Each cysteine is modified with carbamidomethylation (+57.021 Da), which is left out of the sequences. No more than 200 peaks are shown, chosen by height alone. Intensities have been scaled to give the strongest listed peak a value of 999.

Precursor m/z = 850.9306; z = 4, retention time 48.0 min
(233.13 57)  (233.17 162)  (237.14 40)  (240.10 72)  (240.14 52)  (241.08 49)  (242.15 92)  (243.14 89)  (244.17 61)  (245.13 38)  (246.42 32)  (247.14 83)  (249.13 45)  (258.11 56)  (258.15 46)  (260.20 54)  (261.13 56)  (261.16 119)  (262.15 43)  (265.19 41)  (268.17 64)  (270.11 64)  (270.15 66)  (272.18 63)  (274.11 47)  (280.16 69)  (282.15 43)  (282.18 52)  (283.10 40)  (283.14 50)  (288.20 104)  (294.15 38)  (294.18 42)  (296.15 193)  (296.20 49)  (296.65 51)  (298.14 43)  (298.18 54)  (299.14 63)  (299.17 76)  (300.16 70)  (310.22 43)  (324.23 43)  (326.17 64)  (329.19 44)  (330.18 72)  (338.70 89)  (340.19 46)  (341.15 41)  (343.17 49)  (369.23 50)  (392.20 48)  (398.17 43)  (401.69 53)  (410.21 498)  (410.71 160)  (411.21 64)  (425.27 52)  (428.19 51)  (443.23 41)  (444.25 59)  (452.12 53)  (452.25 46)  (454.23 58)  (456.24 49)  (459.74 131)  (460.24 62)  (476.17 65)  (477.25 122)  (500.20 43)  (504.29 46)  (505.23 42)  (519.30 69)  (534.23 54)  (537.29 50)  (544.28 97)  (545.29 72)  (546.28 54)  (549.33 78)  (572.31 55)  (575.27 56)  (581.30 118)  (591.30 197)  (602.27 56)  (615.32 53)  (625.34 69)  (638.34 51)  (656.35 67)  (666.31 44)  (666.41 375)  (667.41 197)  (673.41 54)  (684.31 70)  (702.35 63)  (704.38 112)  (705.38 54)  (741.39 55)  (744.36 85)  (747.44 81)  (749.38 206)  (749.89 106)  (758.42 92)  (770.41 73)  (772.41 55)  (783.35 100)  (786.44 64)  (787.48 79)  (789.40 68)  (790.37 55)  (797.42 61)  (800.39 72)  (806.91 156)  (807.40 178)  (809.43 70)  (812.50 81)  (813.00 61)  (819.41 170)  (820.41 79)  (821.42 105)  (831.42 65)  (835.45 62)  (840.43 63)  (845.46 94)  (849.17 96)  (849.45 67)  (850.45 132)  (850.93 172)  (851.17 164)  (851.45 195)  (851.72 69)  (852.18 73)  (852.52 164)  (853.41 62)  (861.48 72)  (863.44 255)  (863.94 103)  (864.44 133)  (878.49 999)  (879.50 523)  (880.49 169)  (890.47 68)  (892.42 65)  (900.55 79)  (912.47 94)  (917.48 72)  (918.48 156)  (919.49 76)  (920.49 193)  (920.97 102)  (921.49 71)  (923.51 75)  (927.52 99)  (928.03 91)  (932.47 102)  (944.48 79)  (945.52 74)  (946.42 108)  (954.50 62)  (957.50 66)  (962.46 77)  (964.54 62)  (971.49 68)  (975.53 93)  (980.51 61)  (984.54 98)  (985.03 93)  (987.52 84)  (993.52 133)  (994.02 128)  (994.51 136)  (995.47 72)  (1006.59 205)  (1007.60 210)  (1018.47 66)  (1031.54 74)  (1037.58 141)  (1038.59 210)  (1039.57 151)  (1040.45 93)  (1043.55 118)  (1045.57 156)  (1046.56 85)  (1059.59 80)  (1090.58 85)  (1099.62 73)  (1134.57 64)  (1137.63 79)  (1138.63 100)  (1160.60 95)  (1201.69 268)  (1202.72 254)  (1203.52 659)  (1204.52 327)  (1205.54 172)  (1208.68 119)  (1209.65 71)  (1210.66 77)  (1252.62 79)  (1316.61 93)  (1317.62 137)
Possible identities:
  YPPSVAESDAADIVFLIDSSDAMKPDGIAHIR (fairly confident, 90%)
PTMs: none
Intensity explained: 35%
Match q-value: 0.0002
Neutral mass: 3399.693 Da
Peak assignments: 288.20: y2; 425.27: y3; 666.41: y6; 878.49: y8; 1006.59: y9; 1137.63: y10; 1208.68: y11; 749.38: y14²⁺; 806.91: y15²⁺; 863.44: y16²⁺; 993.52: y18²⁺; 1099.62: y20²⁺; 261.13: b2; 544.28: b5; 615.32: b6; 744.36: b7; 946.42: b9; 1203.52: b12; 1316.61: b13; 861.48: y8-NH3; 1090.58: y20-H2O²⁺; 233.13: a2; 330.18: a3; 850.93: parent⁴⁺; 242.15: int GIA; 258.11: int DAA; 270.11: int PDG; 274.11: int SDA; 282.15: int PPS; 300.16: int VAE; 452.25: int PPSVA; 454.23: int PDGIA; 581.30: int PPSVAE; 591.30: int PDGIAH; 545.29: b5+i; 667.41: y6+i; 863.94: y16²⁺+i; 864.44: y16²⁺+2i; 879.50: y8+i; 994.02: y18²⁺+i; 994.51: y18²⁺+2i; 1138.63: y10+i; 1204.52: b12+i; 1317.62: b13+i

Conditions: The study's record names Rattus norvegicus and Cavia porcellus. The sample: run type: fraction series; material: cochlea (whole tissue); health: healthy; extract: SDS-PAGE in-gel trypsin digest; fraction: gel slice 2. The proteins had been digested by trypsin. Fragment spectra were generated by HCD and measured on Q Exactive.